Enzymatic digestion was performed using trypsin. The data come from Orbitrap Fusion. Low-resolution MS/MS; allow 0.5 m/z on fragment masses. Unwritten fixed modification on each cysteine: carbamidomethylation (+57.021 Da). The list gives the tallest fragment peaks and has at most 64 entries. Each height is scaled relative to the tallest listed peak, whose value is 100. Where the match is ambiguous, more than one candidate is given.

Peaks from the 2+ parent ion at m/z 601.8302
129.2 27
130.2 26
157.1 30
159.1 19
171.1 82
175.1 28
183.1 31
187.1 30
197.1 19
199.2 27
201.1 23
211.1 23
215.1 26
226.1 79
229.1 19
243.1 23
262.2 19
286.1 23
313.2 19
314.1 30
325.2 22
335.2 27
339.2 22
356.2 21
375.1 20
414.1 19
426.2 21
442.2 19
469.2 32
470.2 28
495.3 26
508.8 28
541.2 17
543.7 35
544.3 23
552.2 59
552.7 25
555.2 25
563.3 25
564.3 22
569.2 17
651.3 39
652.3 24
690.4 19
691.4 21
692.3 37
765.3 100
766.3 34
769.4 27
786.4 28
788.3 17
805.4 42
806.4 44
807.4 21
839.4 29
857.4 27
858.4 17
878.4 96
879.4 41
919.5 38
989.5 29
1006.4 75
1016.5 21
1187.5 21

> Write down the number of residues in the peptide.
It contains 10 residues.

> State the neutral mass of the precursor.
With 1.00728 as the proton mass, (m/z − 1.00728) × 2 = 1201.646 Da.

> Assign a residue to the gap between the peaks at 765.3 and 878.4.
Peak-to-peak difference 113.1; matches leucine or isoleucine (L/I), residue mass 113.1.

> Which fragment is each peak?
y1-H2O at 157.1; y1 at 175.1; b2 at 197.1; y2 at 262.2; b3 at 325.2; y3 at 375.1; b5 at 552.2; y5 at 651.3; y6 at 765.3; y6 isotope at 766.3; y7 at 878.4; y7 isotope at 879.4; y8-NH3 at 989.5; y8 at 1006.4

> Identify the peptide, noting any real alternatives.
VPQINFEISR - 0.99